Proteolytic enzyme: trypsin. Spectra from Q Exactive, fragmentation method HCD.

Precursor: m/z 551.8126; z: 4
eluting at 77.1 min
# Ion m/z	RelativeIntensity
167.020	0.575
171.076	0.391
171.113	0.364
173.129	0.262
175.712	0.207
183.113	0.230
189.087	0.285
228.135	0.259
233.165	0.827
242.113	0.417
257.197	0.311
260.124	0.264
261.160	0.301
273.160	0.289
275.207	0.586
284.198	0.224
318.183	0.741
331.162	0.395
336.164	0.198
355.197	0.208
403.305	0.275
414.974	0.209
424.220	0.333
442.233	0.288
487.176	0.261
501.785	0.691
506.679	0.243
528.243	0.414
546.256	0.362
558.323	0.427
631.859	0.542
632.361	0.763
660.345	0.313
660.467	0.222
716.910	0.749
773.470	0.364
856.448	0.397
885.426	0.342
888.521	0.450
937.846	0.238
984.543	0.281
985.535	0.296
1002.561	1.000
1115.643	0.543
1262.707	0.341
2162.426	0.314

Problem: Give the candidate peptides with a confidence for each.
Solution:
- TSAAQSLIGLFLNDQELKKK, 0.99

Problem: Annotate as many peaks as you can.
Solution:
y8	1002.561
internal LF-CO	233.165
y10++ M+1	632.361
y12++	716.910
internal GLF	318.183
y8++	501.785
y2	275.207
y9	1115.643
y10++	631.859
y7	888.521
y9++	558.323
b3-H2O	242.113
b6-H2O	528.243
b4	331.162
b2-H2O	171.076
internal IG	171.113
b6	546.256
y10	1262.707
y2-H2O	257.197
internal LF	261.160
y8-NH3	985.535
b2	189.087
y8-H2O	984.543
y3	403.305
b3	260.124
internal NDQE	487.176
internal LN	228.135
internal LIG	284.198

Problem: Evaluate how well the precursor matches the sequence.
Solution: Error 0.0 ppm vs. calculated m/z 551.8126.

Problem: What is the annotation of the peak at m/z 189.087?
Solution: You are looking at b2 at m/z 189.087, which corresponds to the first 2 residues (TS), charge 1+.

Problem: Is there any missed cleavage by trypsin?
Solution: Number missed: 2, directly after K18 and K19.